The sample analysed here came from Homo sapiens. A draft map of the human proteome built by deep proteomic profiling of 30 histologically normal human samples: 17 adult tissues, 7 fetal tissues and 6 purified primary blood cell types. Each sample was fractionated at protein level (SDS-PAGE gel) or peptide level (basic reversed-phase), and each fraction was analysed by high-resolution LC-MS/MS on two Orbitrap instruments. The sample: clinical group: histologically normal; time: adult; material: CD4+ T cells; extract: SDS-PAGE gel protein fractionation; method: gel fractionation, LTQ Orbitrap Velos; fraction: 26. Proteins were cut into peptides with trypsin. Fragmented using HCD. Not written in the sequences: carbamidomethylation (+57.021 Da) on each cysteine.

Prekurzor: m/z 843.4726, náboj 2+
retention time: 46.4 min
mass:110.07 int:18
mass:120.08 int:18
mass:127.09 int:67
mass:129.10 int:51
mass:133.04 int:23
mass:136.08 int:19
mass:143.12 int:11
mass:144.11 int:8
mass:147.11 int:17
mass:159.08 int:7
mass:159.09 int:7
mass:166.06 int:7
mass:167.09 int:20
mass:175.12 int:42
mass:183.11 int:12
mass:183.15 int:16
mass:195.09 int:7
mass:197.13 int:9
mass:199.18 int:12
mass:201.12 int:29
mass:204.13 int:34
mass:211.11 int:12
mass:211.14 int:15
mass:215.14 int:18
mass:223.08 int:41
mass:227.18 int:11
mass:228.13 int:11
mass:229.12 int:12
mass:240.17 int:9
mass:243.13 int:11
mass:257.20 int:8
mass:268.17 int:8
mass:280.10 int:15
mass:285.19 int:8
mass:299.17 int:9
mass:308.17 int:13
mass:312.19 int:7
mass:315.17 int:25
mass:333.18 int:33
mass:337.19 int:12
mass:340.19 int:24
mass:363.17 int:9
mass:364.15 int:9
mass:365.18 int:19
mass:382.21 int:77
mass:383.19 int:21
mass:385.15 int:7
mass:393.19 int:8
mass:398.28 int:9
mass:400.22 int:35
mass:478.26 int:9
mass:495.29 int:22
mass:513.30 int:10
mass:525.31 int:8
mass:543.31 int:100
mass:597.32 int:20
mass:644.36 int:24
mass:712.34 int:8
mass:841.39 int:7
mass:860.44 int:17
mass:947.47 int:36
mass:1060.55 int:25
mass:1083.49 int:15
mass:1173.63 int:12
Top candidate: EVK[Carbamyl]LLLSSETPIEGK
Confidence: toss-up, 55%
Next best: [Carbamyl]-EVKLLLSSETPIEGK, toss-up, 40%
The doubt is over which residue is modified.
From protein: Adipocyte plasma membrane-associated protein (APMAP, Q9HDC9) | Position in protein: 181-195 | Species: Homo sapiens
Fragment annotation, assuming the first:
mass:110.07 int:18 ion:?
mass:120.08 int:18 ion:?
mass:127.09 int:67 ion:?
mass:129.10 int:51 ion:y1-H2O+
mass:133.04 int:23 ion:?
mass:136.08 int:19 ion:?
mass:143.12 int:11 ion:?
mass:144.11 int:8 ion:?
mass:147.11 int:17 ion:y1+
mass:159.08 int:7 ion:?
mass:159.09 int:7 ion:?
mass:166.06 int:7 ion:?
mass:167.09 int:20 ion:?
mass:175.12 int:42 ion:?
mass:183.11 int:12 ion:?
mass:183.15 int:16 ion:internal PI-CO
mass:195.09 int:7 ion:?
mass:197.13 int:9 ion:?
mass:199.18 int:12 ion:internal LL-CO
mass:201.12 int:29 ion:a2+
mass:204.13 int:34 ion:y2+
mass:211.11 int:12 ion:b2-H2O+
mass:211.14 int:15 ion:internal PI
mass:215.14 int:18 ion:internal IE-CO
mass:223.08 int:41 ion:?
mass:227.18 int:11 ion:internal LL
mass:228.13 int:11 ion:?
mass:229.12 int:12 ion:b2+
mass:240.17 int:9 ion:?
mass:243.13 int:11 ion:internal IE
mass:257.20 int:8 ion:internal K[Carbamyl]L-CO
mass:268.17 int:8 ion:?
mass:280.10 int:15 ion:?
mass:285.19 int:8 ion:internal K[Carbamyl]L
mass:299.17 int:9 ion:?
mass:308.17 int:13 ion:?
mass:312.19 int:7 ion:internal TPI
mass:315.17 int:25 ion:y3-H2O+
mass:333.18 int:33 ion:y3+
mass:337.19 int:12 ion:?
mass:340.19 int:24 ion:internal PIE
mass:363.17 int:9 ion:?
mass:364.15 int:9 ion:?
mass:365.18 int:19 ion:?
mass:382.21 int:77 ion:b3-H2O+
mass:383.19 int:21 ion:b3-NH3+
mass:385.15 int:7 ion:?
mass:393.19 int:8 ion:?
mass:398.28 int:9 ion:internal K[Carbamyl]LL
mass:400.22 int:35 ion:b3+
mass:478.26 int:9 ion:?
mass:495.29 int:22 ion:b4-H2O+
mass:513.30 int:10 ion:b4+
mass:525.31 int:8 ion:y5-H2O+
mass:543.31 int:100 ion:y5+
mass:597.32 int:20 ion:?
mass:644.36 int:24 ion:y6+
mass:712.34 int:8 ion:?
mass:841.39 int:7 ion:?
mass:860.44 int:17 ion:y8+
mass:947.47 int:36 ion:y9+
mass:1060.55 int:25 ion:y10+
mass:1083.49 int:15 ion:?
mass:1173.63 int:12 ion:y11+